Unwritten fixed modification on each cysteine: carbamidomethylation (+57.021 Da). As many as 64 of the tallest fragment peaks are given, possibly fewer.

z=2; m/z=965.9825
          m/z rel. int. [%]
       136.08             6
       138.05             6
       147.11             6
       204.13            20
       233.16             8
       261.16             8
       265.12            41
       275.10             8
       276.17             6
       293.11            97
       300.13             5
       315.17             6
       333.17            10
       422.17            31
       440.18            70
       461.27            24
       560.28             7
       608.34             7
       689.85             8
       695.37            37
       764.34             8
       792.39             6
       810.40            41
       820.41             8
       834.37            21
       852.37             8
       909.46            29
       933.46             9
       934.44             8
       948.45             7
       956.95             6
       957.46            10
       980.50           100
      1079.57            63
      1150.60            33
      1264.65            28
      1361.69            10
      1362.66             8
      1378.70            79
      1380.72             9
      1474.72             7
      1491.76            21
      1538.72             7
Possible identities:
1. EYFINNAVAVDSFKEGK (0.99)
Chemical formula: C88H131N21O28
Calculated monoisotopic mass: 1929.9472 Da
Backbone bonds with an ion: 15 of 16
Stretches of unproven order: E1-Y2
Peak assignments:
Y immonium: 136.08
y1+: 147.11
y2+: 204.13
int. FI-CO: 233.16
int. FI: 261.16
a2+: 265.12
b2-H2O+: 275.10
b2+: 293.11
int. NNA: 300.13
y3-H2O+: 315.17
y3+: 333.17
b3-H2O+: 422.17
b3+: 440.18
y4+: 461.27
y5+: 608.34
y13++: 689.85
y6+: 695.37
y7-H2O+: 792.39
y7+: 810.40
b7-H2O+: 834.37
y8+: 909.46
parent-NH3++: 957.46
y9+: 980.50
y10+: 1079.57
y11+: 1150.60
y12+: 1264.65
y13+: 1378.70
y14+: 1491.76

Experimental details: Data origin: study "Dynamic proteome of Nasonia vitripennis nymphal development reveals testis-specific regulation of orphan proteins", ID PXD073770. The specimen is from Nasonia vitripennis. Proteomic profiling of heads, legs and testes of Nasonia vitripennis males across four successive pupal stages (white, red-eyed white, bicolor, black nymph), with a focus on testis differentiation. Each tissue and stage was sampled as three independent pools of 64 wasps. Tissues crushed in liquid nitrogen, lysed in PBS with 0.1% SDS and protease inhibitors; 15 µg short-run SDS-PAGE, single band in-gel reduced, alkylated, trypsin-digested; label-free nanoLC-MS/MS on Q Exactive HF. Proteolysis was carried out with trypsin. Data were collected on Q Exactive HF.